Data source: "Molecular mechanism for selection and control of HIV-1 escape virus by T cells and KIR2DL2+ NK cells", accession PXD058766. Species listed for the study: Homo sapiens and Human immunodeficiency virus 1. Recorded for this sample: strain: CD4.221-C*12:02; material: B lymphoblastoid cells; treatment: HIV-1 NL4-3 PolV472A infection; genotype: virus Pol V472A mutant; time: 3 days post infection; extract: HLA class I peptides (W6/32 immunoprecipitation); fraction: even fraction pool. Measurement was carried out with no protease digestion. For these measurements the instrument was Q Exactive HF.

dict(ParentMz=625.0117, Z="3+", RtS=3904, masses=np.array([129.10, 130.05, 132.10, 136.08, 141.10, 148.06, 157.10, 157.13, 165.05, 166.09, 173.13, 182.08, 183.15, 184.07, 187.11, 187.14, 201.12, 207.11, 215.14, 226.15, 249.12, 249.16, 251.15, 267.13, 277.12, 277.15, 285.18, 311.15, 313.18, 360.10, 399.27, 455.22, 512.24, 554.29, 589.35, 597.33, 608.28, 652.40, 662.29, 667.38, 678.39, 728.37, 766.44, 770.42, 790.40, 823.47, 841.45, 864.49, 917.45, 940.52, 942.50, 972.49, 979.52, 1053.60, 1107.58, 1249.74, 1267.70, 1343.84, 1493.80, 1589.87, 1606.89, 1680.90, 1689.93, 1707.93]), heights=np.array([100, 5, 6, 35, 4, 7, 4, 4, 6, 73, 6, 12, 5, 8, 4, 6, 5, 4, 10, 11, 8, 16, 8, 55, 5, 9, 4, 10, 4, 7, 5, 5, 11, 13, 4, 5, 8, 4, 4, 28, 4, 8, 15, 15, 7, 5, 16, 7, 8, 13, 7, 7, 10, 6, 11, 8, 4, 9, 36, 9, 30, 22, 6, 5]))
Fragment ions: {"166.09": "y1", "267.13": "y2", "678.39": "y6", "864.49": "y8", "979.52": "y9", "1107.58": "y11", "455.22": "b4", "554.29": "b5", "667.38": "b6", "766.44": "b7", "823.47": "b8", "1493.80": "b15", "1606.89": "b16", "1707.93": "b17", "249.12": "y2-H2O", "1589.87": "b16-NH3", "1689.93": "b17-H2O", "129.10": "int VG-CO", "157.10": "int VG", "187.11": "int SV", "187.14": "int IT-CO", "215.14": "int IT", "226.15": "int PK", "652.40": "int PKDVLV"}
Putative peptide: NPKDVLVGADSVRAAITF
Certainty: 99%
Molecular formula: C83H137N23O26
Calculated mass: 1872.0105 Da
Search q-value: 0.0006
Protein: Synaptogyrin-2 (SYNGR2, O43760)
Protein positions: 134-151
Measured neutral mass: 1872.013 Da
Order not shown by the fragments: N1-D4, S11-V12, R13-A15